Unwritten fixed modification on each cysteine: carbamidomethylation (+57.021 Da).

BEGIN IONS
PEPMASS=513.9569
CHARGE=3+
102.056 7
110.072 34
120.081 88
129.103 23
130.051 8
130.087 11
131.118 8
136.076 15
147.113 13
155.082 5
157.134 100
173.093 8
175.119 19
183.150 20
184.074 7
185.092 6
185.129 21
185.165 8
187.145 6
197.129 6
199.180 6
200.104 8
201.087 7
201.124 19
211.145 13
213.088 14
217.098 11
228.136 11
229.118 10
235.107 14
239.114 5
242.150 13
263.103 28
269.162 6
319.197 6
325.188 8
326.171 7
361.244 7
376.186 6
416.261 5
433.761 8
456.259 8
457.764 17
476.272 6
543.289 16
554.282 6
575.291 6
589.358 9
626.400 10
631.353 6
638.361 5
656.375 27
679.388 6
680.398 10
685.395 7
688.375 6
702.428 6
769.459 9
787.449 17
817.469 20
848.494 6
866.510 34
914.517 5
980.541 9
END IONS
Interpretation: AIFDINPILSHTAK 99%
Monoisotopic mass: 1538.8457 Da
Precursor mass error: +2.1 ppm
Matched intensity: 64%
Bonds covered: 8 of 13
Protein match: Ubiquitin carboxyl-terminal hydrolase 2 (NCU02375, Q7S4V2)
Location: 52-65
Taxon: Neurospora crassa
Annotated peaks: 110.072 is imm H, 120.081 is imm F, 129.103 is y1-H2O, 130.087 is y1-NH3, 147.113 is y1, 155.082 is internal TA-H2O, 157.134 is a2, 173.093 is internal TA, 183.150 is internal PI-CO, 185.129 is b2, 201.124 is y2-NH3, 211.145 is internal PI, 228.136 is internal IN, 229.118 is internal DI, 235.107 is internal FD-CO, 239.114 is internal HT, 263.103 is internal FD, 319.197 is y3, 325.188 is internal INP, 376.186 is internal IFD, 433.761 is y8++, 456.259 is y4, 543.289 is y5, 638.361 is y6-H2O, 656.375 is y6, 688.375 is b13-H2O++, 769.459 is y7, 848.494 is y8-H2O, 866.510 is y8

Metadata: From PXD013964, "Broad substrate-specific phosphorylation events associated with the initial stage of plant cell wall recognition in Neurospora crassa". The sample material stems from Neurospora crassa. Sample conditions: strain: FGSC 2489; genotype: wild type; medium: Vogel's salts, pre-grown on 2% sucrose; treatment: cellobiose; dose: 0.5%; time: 2 minute. Digestion protease: trypsin. Instrument: Q Exactive.